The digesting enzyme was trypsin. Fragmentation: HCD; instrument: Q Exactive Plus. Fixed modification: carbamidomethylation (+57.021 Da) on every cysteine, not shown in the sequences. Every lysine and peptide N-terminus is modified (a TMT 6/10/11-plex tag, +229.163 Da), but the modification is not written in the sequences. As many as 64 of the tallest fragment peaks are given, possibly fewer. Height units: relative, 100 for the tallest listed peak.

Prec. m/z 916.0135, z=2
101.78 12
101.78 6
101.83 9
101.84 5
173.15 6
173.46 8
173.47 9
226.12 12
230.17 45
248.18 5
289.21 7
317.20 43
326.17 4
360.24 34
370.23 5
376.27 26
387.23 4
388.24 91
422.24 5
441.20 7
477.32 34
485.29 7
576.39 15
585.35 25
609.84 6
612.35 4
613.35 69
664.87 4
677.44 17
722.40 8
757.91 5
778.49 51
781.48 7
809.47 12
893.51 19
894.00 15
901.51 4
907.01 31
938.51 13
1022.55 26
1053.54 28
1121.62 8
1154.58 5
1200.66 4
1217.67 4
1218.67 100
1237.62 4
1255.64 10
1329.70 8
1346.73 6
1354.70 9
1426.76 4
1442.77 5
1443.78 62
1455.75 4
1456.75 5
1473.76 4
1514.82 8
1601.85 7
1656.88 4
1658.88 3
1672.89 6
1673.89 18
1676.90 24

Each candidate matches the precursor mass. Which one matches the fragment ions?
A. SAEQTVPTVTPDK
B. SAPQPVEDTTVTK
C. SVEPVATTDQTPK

SAPQPVEDTTVTK, option B. Matching the b and y ions to the spectrum gives 8 for A, 26 for B and 5 for C.

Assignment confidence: 99%
Explained peaks: int PQ 226.12 | cleaved tag 230.17 | a1 289.21 | b1 317.20 | int PVE 326.17 | a2 360.24 | b2-H2O 370.23 | y1 376.27 | b2 388.24 | int PQPV 422.24 | int PVED 441.20 | y2 477.32 | b3 485.29 | y3 576.39 | a4 585.35 | y9^2 609.84 | b4 613.35 | y10-H2O^2 664.87 | y4 677.44 | y11^2 722.40 | y12^2 757.91 | y5 778.49 | a6 781.48 | b6 809.47 | y6 893.51 | p-H2O^2 907.01 | b7 938.51 | y7 1022.55 | b8 1053.54 | y8 1121.62 | b9 1154.58 | y9-H2O 1200.66 | y9 1218.67 | b10-H2O 1237.62 | b10 1255.64 | y10-NH3 1329.70 | y10 1346.73 | b11 1354.70 | y11-NH3 1426.76 | y11 1443.78 | b12 1455.75 | b12 isotope 1456.75 | y12 1514.82